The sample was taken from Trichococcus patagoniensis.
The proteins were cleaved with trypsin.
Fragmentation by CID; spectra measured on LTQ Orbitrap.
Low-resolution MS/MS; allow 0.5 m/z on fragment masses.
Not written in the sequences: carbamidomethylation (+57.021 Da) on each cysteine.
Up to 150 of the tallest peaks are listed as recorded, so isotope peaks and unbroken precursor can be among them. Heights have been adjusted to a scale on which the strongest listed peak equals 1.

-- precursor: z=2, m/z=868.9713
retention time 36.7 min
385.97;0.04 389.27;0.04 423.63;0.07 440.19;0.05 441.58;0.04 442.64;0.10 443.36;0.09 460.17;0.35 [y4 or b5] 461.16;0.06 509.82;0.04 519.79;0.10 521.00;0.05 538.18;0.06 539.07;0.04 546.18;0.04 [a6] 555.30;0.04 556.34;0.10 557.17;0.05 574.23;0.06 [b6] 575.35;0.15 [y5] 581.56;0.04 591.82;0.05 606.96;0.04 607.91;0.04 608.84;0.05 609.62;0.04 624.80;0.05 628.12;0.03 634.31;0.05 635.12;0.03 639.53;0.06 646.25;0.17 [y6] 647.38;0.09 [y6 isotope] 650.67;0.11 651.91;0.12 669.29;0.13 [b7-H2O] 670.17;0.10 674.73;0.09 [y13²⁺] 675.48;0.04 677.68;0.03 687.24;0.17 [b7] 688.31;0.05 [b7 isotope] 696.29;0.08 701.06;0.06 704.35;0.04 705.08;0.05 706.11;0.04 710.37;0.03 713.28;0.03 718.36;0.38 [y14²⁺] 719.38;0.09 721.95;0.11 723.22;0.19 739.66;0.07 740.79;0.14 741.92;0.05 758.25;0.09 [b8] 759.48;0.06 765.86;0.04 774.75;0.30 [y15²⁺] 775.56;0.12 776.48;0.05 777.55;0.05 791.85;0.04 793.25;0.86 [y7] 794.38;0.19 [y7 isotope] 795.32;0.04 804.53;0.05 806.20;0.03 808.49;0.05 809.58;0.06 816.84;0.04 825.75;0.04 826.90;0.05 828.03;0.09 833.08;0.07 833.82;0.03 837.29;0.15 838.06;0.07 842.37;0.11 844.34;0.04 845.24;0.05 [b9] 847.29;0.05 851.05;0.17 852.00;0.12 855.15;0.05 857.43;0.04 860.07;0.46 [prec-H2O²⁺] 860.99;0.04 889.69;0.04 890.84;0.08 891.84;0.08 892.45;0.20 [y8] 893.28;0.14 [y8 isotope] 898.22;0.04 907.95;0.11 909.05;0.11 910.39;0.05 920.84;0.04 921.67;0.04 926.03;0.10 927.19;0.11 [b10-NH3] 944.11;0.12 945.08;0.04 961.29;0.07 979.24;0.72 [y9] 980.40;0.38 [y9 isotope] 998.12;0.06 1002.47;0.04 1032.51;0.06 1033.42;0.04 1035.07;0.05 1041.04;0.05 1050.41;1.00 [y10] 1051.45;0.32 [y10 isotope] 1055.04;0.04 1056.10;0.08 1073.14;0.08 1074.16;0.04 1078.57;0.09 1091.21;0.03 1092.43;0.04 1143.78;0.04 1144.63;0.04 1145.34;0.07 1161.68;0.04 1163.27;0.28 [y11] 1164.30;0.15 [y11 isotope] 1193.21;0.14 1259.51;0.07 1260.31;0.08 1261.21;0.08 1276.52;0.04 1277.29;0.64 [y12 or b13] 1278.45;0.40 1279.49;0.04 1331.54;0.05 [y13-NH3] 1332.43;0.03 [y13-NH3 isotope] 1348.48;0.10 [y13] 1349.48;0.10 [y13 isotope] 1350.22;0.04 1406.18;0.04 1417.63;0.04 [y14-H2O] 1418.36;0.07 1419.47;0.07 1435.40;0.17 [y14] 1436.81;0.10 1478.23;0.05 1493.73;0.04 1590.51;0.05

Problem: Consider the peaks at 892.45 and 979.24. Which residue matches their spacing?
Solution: The peaks are 86.79 apart, matching serine (S) with residue mass 87.03.

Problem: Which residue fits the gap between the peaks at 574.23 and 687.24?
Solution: Gap 113.01: leucine or isoleucine (L/I), residue mass 113.08.

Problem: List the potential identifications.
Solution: STISANLASVFADQGKK
Est. probability: 0.99

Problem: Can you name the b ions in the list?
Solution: b6, b7, b8 and b9.